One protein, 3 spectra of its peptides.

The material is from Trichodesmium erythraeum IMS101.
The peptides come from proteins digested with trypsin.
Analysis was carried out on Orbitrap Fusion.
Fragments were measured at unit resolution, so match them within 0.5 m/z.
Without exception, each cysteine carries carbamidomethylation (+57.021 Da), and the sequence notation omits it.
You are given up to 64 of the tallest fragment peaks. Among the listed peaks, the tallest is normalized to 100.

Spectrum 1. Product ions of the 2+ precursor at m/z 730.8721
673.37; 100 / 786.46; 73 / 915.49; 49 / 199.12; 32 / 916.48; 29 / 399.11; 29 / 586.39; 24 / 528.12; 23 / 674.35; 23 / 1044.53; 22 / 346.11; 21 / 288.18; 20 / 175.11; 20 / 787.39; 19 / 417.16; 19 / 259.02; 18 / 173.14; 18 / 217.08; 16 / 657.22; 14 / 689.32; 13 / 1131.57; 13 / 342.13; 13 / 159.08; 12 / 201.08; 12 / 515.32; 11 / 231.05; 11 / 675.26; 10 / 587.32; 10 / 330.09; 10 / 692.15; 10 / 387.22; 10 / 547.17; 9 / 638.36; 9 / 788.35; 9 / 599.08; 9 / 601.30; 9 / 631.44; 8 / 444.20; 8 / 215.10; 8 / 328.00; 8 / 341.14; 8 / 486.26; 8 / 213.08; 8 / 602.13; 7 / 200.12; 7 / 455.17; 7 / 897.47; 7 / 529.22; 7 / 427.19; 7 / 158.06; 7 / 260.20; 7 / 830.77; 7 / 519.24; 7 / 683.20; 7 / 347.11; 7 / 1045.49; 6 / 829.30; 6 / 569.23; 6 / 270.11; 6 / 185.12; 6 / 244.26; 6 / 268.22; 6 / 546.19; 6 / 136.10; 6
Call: [Gln->pyro-Glu]-QFASEEISAQVLR
Probability correct: 0.99
Peak annotations: {"175.11": "y1", "288.18": "y2", "387.22": "y3", "515.32": "y4", "586.39": "y5", "673.37": "y6", "786.46": "y7", "915.49": "y8", "1044.53": "y9", "1131.57": "y10", "259.02": "b2", "330.09": "b3", "417.16": "b4", "546.19": "b5", "788.35": "b7", "158.06": "y1-17", "270.11": "y2-18", "569.23": "y5-17", "897.47": "y8-18", "399.11": "b4-18", "528.12": "b5-18", "657.22": "b6-18", "231.05": "a2", "587.32": "y5 M+1", "674.35": "y6 M+1", "787.39": "y7 M+1", "916.48": "y8 M+1", "1045.49": "y9 M+1"}

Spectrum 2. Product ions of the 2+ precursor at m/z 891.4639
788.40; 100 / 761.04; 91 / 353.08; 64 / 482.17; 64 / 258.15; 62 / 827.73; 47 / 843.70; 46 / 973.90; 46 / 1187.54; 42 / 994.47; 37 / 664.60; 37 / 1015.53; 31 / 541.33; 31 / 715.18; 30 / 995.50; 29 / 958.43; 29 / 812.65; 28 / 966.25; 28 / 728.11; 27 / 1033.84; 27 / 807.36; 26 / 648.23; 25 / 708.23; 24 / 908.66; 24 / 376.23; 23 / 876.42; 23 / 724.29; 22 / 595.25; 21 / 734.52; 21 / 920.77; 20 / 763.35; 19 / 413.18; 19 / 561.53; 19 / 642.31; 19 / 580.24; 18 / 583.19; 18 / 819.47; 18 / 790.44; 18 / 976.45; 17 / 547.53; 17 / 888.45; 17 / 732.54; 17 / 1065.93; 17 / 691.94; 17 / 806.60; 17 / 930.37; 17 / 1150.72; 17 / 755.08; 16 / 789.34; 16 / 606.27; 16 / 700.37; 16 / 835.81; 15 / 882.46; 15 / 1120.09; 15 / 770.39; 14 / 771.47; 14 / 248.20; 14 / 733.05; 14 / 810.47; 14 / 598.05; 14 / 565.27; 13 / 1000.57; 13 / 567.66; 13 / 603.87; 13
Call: [Gln->pyro-Glu]-QIQELGDKVPEADKTK
Probability correct: 0.95
Peak annotations: {"248.20": "y2", "376.23": "y3", "788.40": "y7", "1015.53": "y9", "1187.54": "y11", "353.08": "b3", "482.17": "b4", "595.25": "b5", "994.47": "b9", "976.45": "b9-18", "770.39": "y7-18 or y14-18^2", "882.46": "prec-18^2", "789.34": "y7 M+1", "995.50": "b9 M+1"}

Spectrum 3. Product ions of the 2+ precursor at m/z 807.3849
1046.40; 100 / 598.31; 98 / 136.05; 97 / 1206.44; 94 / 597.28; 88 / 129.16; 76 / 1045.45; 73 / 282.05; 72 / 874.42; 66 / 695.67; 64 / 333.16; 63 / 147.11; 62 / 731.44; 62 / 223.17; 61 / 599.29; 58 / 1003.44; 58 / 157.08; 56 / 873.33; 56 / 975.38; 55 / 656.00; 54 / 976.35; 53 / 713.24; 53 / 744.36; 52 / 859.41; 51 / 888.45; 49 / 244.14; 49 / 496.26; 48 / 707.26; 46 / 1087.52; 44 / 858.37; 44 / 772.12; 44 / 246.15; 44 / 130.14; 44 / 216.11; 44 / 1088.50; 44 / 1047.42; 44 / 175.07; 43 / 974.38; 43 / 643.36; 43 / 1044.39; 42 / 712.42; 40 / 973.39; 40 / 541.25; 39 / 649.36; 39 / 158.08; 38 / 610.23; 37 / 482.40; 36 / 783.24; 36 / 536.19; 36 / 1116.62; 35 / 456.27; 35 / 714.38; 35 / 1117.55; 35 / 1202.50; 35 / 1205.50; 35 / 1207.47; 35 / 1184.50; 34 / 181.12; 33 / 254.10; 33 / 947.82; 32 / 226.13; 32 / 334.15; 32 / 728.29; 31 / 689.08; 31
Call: [Gln->pyro-Glu]-QAVMNTQNTFYSVK
Probability correct: 0.99
Peak annotations: {"147.11": "y1", "246.15": "y2", "333.16": "y3", "496.26": "y4", "643.36": "y5", "744.36": "y6", "858.37": "y7", "1087.52": "y9", "282.05": "b3", "610.23": "b6-18", "254.10": "a3", "136.05": "imm(Y)"}

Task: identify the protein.
Chaperone protein DnaK (dnaK, Q116E2).

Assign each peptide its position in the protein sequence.
QAVMNTQNTFYSVK (57-70), QFASEEISAQVLR (108-120), QIQELGDKVPEADKTK (543-558).

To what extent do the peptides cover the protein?
They cover 43 of 638 residues (7%).